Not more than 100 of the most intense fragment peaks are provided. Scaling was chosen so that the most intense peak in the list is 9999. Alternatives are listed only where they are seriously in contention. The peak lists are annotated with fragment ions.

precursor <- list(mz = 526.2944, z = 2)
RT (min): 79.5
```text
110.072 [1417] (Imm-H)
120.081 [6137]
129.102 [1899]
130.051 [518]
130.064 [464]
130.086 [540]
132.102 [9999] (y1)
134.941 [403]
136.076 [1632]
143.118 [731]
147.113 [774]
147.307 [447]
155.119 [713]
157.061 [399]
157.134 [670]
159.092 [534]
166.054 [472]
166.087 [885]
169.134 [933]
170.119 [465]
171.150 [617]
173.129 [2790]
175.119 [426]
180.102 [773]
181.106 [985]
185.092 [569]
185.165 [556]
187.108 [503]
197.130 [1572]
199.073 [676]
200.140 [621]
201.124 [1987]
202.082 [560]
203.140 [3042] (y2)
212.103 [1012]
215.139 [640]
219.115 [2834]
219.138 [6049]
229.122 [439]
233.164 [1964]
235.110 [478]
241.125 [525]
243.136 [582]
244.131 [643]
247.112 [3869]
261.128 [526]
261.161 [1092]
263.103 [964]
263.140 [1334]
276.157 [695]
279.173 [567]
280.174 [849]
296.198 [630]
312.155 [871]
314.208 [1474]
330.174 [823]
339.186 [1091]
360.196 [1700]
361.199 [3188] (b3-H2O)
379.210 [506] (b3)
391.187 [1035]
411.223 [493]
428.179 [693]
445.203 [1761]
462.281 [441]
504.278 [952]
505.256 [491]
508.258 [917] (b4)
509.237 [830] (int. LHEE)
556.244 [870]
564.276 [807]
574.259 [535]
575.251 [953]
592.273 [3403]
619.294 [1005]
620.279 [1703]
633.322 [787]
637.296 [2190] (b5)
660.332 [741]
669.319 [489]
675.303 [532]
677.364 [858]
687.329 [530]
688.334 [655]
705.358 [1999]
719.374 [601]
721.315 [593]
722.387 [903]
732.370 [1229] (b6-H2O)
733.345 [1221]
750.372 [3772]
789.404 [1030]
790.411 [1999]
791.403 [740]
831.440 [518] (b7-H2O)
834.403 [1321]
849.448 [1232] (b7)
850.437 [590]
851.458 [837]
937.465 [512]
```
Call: QLHEELVAL (99%)
Modified residues: none
Molecular formula: C47H78N12O15
Monoisotopic mass: 1050.5710 Da
Mass error: +3.1 ppm
Bonds covered: 5 of 8
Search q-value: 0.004
Protein's organism: Danio rerio
Observed mass: 1050.574 Da
Termini: one end was not made by the enzyme

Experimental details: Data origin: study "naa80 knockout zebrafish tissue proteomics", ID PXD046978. This one is from Danio rerio. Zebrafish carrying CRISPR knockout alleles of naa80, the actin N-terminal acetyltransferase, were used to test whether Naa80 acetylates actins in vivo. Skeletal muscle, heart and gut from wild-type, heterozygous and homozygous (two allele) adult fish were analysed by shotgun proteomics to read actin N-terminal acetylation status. The sample: material: gut; genotype: wild type. Cleaved with trypsin. Recorded with HCD fragmentation (instrument: Orbitrap Exploris 480).